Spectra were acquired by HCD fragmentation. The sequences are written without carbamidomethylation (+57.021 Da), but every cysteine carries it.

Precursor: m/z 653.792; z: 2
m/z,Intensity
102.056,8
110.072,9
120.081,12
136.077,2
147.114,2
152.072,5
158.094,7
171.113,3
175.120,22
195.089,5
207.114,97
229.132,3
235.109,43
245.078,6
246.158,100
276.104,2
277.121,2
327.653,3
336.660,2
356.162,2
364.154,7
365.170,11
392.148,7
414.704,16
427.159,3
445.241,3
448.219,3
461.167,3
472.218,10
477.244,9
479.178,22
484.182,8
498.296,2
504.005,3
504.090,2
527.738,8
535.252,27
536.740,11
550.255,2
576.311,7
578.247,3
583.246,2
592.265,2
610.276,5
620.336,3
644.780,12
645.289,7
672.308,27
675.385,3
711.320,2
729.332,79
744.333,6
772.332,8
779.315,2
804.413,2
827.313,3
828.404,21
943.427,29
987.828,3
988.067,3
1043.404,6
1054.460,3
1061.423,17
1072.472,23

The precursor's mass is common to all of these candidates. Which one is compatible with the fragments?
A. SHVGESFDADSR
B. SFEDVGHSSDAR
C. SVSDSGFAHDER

Final answer: B, SFEDVGHSSDAR. A count of matched b and y ions gives 4 for A, 21 for B and 2 for C.

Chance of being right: 0.99
What each peak is:
ion	m/z
imm. E	102.056
imm. H	110.072
imm. F	120.081
y1-NH3	158.094
y1	175.120
GH internal	195.089
a2	207.114
y2-NH3	229.132
b2	235.109
ED internal	245.078
y2	246.158
FE internal	277.121
y6-H2O²⁺	327.653
y6²⁺	336.660
y7-H2O²⁺	356.162
b3	364.154
y7²⁺	365.170
FED internal	392.148
y8²⁺	414.704
HSSD internal	427.159
y4	448.219
b4-H2O	461.167
y9²⁺	472.218
b4	479.178
y10-H2O²⁺	527.738
y5	535.252
y10²⁺	536.740
a5	550.255
b5	578.247
y11²⁺	610.276
parent-H2O²⁺	644.780
y6	672.308
y7-H2O	711.320
y7	729.332
a7	744.333
b7	772.332
y8	828.404
y9	943.427
b10-H2O	1043.404
y10-H2O	1054.460
b10	1061.423
y10	1072.472